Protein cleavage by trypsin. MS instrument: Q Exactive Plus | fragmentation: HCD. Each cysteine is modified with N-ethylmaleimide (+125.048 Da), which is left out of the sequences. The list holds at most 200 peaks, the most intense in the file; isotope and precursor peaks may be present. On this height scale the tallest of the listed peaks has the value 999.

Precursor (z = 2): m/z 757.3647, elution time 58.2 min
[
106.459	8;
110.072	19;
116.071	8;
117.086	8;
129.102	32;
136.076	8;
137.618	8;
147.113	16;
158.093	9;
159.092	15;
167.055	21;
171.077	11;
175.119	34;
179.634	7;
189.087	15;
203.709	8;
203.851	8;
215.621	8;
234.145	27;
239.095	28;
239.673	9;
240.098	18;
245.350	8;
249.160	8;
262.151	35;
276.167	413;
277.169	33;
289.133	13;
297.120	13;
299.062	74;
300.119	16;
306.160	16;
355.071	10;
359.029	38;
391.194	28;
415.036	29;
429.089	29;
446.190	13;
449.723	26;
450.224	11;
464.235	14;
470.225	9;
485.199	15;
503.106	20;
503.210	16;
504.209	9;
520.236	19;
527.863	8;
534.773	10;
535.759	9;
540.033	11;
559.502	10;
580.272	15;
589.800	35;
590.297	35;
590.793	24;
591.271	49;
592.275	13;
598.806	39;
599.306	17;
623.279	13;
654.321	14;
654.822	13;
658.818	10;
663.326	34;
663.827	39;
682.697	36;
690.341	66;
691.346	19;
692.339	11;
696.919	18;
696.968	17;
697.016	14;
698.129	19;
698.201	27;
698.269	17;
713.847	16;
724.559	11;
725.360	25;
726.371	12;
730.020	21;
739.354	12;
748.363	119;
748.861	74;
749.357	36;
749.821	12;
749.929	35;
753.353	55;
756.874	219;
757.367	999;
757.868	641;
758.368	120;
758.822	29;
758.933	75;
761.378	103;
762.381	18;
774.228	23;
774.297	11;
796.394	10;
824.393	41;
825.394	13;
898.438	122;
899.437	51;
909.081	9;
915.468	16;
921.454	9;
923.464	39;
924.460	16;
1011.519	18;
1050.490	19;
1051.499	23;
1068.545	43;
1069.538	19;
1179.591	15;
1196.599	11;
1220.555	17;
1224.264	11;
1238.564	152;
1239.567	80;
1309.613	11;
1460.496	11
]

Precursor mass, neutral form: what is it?
1512.715 Da, found by subtracting 1.00728 from the m/z and multiplying the difference by 2.

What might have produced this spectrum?
STEQGLHAVAEDTR
Confidence: secure, 99%

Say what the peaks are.
757.367 (precursor++) | 757.868 (precursor++ isotope) | 276.167 (y2) | 1238.564 (b12) | 898.438 (y8) | 758.368 (precursor++ 2nd isotope) | 748.363 (precursor-H2O++) | 761.378 (y7) | 1239.567 (b12 isotope) | 748.861 (precursor-H2O++ isotope) | 690.341 (y6) | 753.353 (b7) | 899.437 (y8 isotope) | 591.271 (y5) | 1068.545 (y10) | 824.393 (b8) | 663.827 (y12++ isotope) | 598.806 (y11++) | 923.464 (b9) | 749.357 (precursor-H2O++ 2nd isotope) | 590.297 (y11-NH3++) | 589.800 (y11-H2O++) | 663.326 (y12++) | 175.119 (y1) | 277.169 (y2 isotope) | 391.194 (y3) | 449.723 (y8++) | 725.360 (a7) | 590.793 (y11-NH3++ isotope) | 110.072 (Imm-H) | 691.346 (y6 isotope) | 520.236 (y4) | 762.381 (y7 isotope) | 1011.519 (y9) | 599.306 (y11++ isotope) | 1220.555 (b12-H2O) | 300.119 (b3-H2O) | 503.210 (b5) | 924.460 (b9 isotope) | 713.847 (y13++) | 485.199 (b5-H2O) | 189.087 (b2) | 654.321 (y12-H2O++) | 825.394 (b8 isotope) | 654.822 (y12-H2O++ isotope) | 446.190 (b4) | 592.275 (y5 isotope) | 1196.599 (y11) | 171.077 (b2-H2O) | 450.224 (y8++ isotope) | 796.394 (a8) | 534.773 (y10++) | 504.209 (b5 isotope) | 158.093 (y1-NH3)

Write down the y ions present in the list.
y1, y2, y3, y4, y5, y6, y7, y8, y9, y10, y11, y12 and y13.

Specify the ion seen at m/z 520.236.
m/z 520.236 corresponds to y4, i.e. the last 4 residues (EDTR), charge 1+.

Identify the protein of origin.
Gamma-secretase subunit Aph-1 (aph-1, Q9VQG2), residues 86 to 99.